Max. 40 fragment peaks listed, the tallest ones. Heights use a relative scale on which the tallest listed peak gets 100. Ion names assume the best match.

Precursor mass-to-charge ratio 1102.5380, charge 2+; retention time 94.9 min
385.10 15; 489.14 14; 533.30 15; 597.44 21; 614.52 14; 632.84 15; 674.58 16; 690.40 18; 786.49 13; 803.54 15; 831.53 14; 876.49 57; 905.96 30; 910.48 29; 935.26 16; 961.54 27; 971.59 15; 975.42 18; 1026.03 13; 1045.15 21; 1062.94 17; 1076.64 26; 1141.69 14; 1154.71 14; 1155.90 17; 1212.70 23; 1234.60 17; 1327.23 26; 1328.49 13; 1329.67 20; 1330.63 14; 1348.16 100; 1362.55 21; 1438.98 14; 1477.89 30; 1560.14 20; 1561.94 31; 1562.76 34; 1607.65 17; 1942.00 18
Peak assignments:
533.30,y5
876.49,y8
975.42,y9
1348.16,y12
1562.76,y14
831.53,y15^2
1045.15,y19^2
971.59,b9
1328.49,b12
Best candidate: DLQEGVTLN[Deamidated]EEVDEVTGLSR (0.75)
Measured neutral mass: 2203.061 Da

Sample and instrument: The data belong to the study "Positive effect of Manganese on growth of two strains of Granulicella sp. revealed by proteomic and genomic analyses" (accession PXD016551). organism=Granulicella sp. Cells bead-beaten in TE buffer, cytosolic proteins separated by SDS-PAGE, lanes cut into 10 slices, in-gel trypsin digestion; EASY-nLC II 76 min gradient, LTQ Orbitrap Velos, data-dependent top-20 CID, positive mode. Conditions of this sample: strain: WH15; genome: CP042596; material: cells (cytosolic protein extract); time: day 4 of growth; medium: PSYL5 medium. The peptides come from proteins digested with trypsin. Spectra were recorded on LTQ Orbitrap Velos using CID fragmentation. Low-resolution MS/MS; allow 0.5 m/z on fragment masses.